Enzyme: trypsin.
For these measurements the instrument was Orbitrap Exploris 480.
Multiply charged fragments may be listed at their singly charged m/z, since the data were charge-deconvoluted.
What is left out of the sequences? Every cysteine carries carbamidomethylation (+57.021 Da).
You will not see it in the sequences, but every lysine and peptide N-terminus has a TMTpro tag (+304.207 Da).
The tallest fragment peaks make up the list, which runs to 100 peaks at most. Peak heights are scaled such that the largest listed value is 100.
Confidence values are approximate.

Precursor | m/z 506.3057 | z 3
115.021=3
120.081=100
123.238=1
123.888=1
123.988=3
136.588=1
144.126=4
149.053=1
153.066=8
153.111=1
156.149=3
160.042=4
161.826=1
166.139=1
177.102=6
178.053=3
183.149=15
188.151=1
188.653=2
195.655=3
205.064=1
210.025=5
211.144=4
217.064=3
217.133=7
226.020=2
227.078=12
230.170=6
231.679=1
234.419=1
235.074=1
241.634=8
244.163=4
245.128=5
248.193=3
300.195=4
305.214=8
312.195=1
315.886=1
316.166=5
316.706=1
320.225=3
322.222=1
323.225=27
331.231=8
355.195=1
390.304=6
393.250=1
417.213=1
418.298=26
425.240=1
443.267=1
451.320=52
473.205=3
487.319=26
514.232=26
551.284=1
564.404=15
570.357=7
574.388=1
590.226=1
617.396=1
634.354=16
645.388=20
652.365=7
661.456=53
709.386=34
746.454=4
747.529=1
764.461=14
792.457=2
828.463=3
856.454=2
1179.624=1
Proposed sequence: ISM(ox)GFPIK [very high]
Mods: oxidation on M3; Elemental formula: C58[13C]14H119N11[15N]4O17S; Monoisotopic mass: 1515.8980 Da; Mass error: -1.8 ppm; Matched intensity: 67%; Cleavages seen: 6 of 7; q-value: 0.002
Fragment annotation: 451.32 -> y1, 564.40 -> y2, 661.46 -> y3, 331.23 -> y3^2+, 418.30 -> b1, 652.37 -> b3, 709.39 -> b4, 856.45 -> b5, 487.32 -> b2-H2O, 634.35 -> b3-H2O, 645.39 -> b4-CH4SO, 792.46 -> b5-CH4SO, 390.30 -> a1, 828.46 -> a5, 183.15 -> internal PI-CO, 205.06 -> internal M(ox)G, 211.14 -> internal PI, 217.06 -> internal SM(ox)-H2O, 217.13 -> internal FP-CO, 235.07 -> internal SM(ox), 245.13 -> internal FP, 120.08 -> immonium F, 305.21 -> cleaved tag